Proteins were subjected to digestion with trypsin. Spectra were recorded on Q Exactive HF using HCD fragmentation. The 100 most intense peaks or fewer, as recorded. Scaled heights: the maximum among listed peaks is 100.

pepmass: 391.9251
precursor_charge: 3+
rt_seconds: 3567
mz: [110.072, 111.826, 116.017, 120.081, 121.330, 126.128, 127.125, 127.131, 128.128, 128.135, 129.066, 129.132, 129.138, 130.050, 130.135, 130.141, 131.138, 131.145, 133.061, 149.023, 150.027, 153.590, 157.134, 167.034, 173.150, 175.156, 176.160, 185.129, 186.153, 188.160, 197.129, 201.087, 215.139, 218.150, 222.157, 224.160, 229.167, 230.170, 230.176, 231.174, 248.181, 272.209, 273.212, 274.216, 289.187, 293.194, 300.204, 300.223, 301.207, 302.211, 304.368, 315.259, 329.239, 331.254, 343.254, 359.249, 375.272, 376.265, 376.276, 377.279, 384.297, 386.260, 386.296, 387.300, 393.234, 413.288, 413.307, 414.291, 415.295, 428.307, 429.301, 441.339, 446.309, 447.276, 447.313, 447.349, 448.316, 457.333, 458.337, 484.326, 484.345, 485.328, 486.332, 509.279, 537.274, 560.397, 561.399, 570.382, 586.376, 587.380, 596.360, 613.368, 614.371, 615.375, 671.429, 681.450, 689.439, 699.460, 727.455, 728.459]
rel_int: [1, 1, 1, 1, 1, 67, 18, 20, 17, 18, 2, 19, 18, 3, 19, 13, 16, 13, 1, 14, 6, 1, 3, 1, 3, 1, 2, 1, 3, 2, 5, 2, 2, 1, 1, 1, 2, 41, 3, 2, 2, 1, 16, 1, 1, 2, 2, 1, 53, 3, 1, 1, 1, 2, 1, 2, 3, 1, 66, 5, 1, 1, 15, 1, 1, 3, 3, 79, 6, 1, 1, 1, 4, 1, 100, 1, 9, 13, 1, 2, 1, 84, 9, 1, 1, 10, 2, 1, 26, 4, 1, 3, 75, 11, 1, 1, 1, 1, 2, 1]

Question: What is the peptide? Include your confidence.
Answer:
  [+229.1629]-ALAEIAK[+229.1629] | highly likely

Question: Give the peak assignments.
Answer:
| m/z | ion |
|---|---|
| 126.128 | reporter ion |
| 127.125 | reporter ion |
| 127.131 | reporter ion |
| 128.128 | reporter ion |
| 128.135 | reporter ion |
| 129.132 | reporter ion |
| 129.138 | reporter ion |
| 130.135 | reporter ion |
| 130.141 | reporter ion |
| 131.138 | reporter ion |
| 131.145 | reporter ion |
| 157.134 | int(LA-CO) |
| 185.129 | int(LA) |
| 201.087 | int(AE) |
| 224.160 | y2 2+ |
| 230.170 | cleaved tag |
| 231.174 | cleaved tag isotope |
| 273.212 | a1 |
| 274.216 | a1 isotope |
| 301.207 | b1 |
| 302.211 | b1 isotope |
| 359.249 | y1-NH3 |
| 376.276 | y1 |
| 377.279 | y1 isotope |
| 386.296 | a2 |
| 387.300 | a2 isotope |
| 414.291 | b2 |
| 415.295 | b2 isotope |
| 429.301 | y2-H2O |
| 447.313 | y2 |
| 448.316 | y2 isotope |
| 457.333 | a3 |
| 458.337 | a3 isotope |
| 485.328 | b3 |
| 486.332 | b3 isotope |
| 560.397 | y3 |
| 561.399 | y3 isotope |
| 586.376 | a4 |
| 587.380 | parent 2+ |
| 596.360 | b4-H2O |
| 614.371 | b4 |
| 615.375 | b4 isotope |
| 671.429 | y4-H2O |
| 689.439 | y4 |
| 699.460 | a5 |
| 727.455 | b5 |
| 728.459 | b5 isotope |

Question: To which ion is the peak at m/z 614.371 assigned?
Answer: m/z 614.371 represents b4, namely the first 4 residues (ALAE), charge 1+.

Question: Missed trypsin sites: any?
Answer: Zero.

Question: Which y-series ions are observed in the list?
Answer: y1, y2, y3 and y4.

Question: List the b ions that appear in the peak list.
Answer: b1, b2, b3, b4 and b5.